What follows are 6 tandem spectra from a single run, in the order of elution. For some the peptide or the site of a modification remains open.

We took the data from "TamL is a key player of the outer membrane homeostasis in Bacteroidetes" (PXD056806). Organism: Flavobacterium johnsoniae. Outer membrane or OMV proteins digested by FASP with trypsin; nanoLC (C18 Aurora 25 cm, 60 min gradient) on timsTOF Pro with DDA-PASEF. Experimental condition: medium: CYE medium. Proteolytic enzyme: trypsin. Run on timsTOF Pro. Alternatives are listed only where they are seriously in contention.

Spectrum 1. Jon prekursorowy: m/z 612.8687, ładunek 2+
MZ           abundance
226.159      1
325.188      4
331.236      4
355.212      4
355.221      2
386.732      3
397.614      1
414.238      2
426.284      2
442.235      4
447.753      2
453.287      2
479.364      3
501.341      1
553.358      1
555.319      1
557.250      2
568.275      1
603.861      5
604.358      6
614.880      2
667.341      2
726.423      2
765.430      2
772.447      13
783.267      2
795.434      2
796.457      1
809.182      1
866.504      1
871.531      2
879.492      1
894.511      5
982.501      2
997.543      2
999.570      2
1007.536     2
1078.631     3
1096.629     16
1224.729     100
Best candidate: KPQVPSSAVIAK
Confidence: firm
Close rivals: none in contention
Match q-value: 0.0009; Measured neutral mass: 1223.723 Da
Fragment assignments:
226.159 → b2
325.188 → int(PQV)
331.236 → y3
386.732 → y8++
447.753 → b9++
453.287 → b4
501.341 → y5
555.319 → int(PSSAVI)
603.861 → precursor-H2O++
604.358 → precursor-NH3++
772.447 → y8
795.434 → b8
871.531 → y9
894.511 → b9
999.570 → y10
1078.631 → b11
1096.629 → y11
1224.729 → precursor

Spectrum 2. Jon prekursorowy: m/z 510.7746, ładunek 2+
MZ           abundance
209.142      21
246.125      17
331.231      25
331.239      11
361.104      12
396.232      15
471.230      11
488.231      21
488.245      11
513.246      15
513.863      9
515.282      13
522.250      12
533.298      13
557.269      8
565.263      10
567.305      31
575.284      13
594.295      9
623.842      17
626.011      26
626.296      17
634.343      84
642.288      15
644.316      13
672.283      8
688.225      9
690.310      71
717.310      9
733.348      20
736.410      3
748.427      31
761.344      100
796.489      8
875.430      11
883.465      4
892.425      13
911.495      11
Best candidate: none found
Measured neutral mass: 1019.535 Da

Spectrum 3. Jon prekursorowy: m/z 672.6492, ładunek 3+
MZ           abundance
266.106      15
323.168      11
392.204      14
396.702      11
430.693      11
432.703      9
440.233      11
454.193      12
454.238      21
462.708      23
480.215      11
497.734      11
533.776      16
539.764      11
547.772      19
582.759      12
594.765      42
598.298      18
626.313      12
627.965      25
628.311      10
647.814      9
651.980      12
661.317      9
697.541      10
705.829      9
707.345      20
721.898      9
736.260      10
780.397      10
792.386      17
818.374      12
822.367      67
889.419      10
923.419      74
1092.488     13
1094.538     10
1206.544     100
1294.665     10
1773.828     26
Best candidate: DKPIN(+0.98)GPSPWTDNIDSMK
Confidence: good
Close rivals: none in contention
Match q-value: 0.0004; Measured neutral mass: 2014.926 Da
Fragment assignments:
323.168 → b3-H2O
396.702 → b8-H2O++
454.238 → b9++
480.215 → y4
594.765 → y10-H2O++
626.313 → b6
707.345 → y6
792.386 → b8-H2O
822.367 → y7
923.419 → y8
1092.488 → y9-NH3
1206.544 → y10

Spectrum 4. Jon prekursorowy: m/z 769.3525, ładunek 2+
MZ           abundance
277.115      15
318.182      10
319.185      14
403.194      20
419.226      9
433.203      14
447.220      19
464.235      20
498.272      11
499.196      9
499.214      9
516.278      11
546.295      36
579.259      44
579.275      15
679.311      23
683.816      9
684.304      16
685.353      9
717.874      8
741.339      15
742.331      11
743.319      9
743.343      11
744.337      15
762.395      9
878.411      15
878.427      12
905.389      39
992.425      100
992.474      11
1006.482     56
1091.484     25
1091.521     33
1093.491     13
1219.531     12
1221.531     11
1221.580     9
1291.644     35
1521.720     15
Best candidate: LGFEVSYYN(+0.98)SETK
Confidence: firm
Close rivals: none in contention
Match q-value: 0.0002; Measured neutral mass: 1536.690 Da
Fragment assignments:
318.182 → b3
419.226 → a4
447.220 → b4
464.235 → y4
546.295 → b5
579.259 → y5
684.304 → y11++
742.331 → y6
905.389 → y7
992.425 → y8
1091.484 → y9

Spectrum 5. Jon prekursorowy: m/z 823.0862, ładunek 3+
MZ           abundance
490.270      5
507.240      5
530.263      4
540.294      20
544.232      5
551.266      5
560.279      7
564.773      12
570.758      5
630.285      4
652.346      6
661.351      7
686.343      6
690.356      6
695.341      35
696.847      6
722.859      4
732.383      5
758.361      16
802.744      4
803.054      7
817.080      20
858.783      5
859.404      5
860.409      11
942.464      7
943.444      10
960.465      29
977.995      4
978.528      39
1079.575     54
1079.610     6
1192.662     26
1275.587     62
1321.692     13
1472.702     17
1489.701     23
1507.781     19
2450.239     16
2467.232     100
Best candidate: SAEKVNETTWELTGT(-18.01)YTIAGVSK
Confidence: speculative
Close rivals: SAEKVNETTWELTGTYT(-18.01)IAGVSK (speculative); SAEKVNETTWELTGTYTIAGVS(-18.01)K (speculative)
Positional isomers that this scan does not fully resolve.
Measured neutral mass: 2466.237 Da
Fragment assignments, taking the likeliest candidate:
530.263 → int(TWEL)
540.294 → y11++
564.773 → b10-H2O++
652.346 → y13-H2O++
661.351 → y13++
758.361 → b7
817.080 → precursor-H2O+++
859.404 → b8
942.464 → b9-H2O
943.444 → b9-NH3
960.465 → b9
978.528 → y10
1079.575 → y11
1192.662 → y12
1275.587 → b11
1321.692 → y13
1472.702 → b13-NH3
1489.701 → b13
1507.781 → y14
2467.232 → precursor

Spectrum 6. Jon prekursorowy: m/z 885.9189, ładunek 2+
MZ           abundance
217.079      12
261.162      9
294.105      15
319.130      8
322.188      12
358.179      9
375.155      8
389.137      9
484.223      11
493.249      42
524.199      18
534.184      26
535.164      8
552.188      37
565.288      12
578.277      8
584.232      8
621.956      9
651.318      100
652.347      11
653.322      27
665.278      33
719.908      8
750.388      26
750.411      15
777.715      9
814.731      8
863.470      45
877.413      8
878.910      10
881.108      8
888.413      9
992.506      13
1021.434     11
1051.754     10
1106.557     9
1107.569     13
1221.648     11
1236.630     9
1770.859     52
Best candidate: SEGDYINQ(+0.98)LVSAGNFR
Confidence: firm
Close rivals: none in contention
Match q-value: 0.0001; Measured neutral mass: 1769.823 Da
Fragment assignments:
217.079 → b2
322.188 → y2
389.137 → b4
493.249 → y4
524.199 → a5
534.184 → b5-H2O
552.188 → b5
651.318 → y6
665.278 → b6
750.388 → y7
863.470 → y8
877.413 → precursor-NH3++
992.506 → y9
1021.434 → b9
1106.557 → y10